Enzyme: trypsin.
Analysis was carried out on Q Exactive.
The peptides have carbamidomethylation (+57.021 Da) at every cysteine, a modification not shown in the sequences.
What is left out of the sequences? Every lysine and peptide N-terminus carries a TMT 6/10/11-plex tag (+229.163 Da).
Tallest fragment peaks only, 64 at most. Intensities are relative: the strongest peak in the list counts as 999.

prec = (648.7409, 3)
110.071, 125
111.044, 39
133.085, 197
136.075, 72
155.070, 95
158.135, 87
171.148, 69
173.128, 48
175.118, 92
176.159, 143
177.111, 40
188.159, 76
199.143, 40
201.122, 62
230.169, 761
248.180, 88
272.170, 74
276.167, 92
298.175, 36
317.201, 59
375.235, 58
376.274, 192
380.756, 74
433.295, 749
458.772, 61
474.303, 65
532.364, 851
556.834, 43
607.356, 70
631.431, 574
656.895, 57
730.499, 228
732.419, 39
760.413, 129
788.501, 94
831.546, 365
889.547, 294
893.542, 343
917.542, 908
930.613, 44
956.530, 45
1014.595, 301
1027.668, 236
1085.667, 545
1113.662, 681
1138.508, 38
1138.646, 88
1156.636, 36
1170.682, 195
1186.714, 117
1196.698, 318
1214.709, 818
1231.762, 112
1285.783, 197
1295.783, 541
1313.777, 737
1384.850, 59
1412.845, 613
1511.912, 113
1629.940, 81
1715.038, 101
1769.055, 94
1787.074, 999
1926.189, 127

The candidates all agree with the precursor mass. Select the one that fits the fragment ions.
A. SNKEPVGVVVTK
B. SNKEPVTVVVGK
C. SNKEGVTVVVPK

Best fit: B
b and y ions matched in the spectrum: 10 for A, 17 for B and 5 for C.

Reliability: 99%
Peak annotations: y1 = 376.27, y2 = 433.30, y3 = 532.36, y4 = 631.43, y5 = 730.50, y6 = 831.55, y7 = 930.61, y8 = 1027.67, b1 = 317.20, b3 = 788.50, b4 = 917.54, b5 = 1014.60, b6 = 1113.66, b7 = 1214.71, b8 = 1313.78, b9 = 1412.85, b10 = 1511.91, b7-H2O = 1196.70, a4 = 889.55, a6 = 1085.67, a7 = 1186.71, a8 = 1285.78, a9 = 1384.85, int VV-CO = 171.15, int VT-CO = 173.13, int VV = 199.14, int VT = 201.12, int PVT = 298.18, tag ion = 230.17